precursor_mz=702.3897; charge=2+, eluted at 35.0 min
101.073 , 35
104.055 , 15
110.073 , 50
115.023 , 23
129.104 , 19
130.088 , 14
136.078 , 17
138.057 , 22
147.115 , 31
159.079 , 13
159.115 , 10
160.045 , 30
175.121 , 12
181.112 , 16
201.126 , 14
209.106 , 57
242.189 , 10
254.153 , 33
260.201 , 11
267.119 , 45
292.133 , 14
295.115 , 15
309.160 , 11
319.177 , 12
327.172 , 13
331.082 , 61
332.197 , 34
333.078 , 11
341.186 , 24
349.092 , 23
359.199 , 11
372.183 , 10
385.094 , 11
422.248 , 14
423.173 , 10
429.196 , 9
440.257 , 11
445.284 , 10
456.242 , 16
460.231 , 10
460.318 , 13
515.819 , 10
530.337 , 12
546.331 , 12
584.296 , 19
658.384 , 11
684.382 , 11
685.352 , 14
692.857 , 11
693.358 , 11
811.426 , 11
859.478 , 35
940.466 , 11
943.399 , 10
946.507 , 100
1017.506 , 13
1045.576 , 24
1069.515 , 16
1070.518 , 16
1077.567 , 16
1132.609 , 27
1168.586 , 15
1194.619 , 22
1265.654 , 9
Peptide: GTLSVSGQQTIGQK [confident, 99%]
Monoisotopic mass: 1402.7416 Da
Measured neutral mass: 1402.765 Da
Ion assignments: {"147.115": "y1 +K", "332.197": "y3 +GQ", "445.284": "y4 +I", "546.331": "y5 +T", "859.478": "y8 +GQQ", "946.507": "y9 +S", "1045.576": "y10 +V", "1132.609": "y11 +S", "159.079": "b2 +GT", "359.199": "b4 +LS", "129.104": "y1-18", "130.088": "y1-17", "254.153": "b3-18", "341.186": "b4-18", "440.257": "b5-18", "101.073": "Q immonium"}
Probable second peptide in the scan: HAGYAQEADVTIK/2 at m/z 701.86, with b2 209.106, y2 260.201, b4 429.196, y4 460.318, b9 943.399, y11 1194.619, y12 1265.654

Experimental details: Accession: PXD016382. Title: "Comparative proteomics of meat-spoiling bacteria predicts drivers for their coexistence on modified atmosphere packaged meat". Sample conditions: material: bacterial cells; medium: meat simulation medium; time: exponential growth phase. Proteolysis was carried out with trypsin. Setup: Q Exactive HF-X, HCD.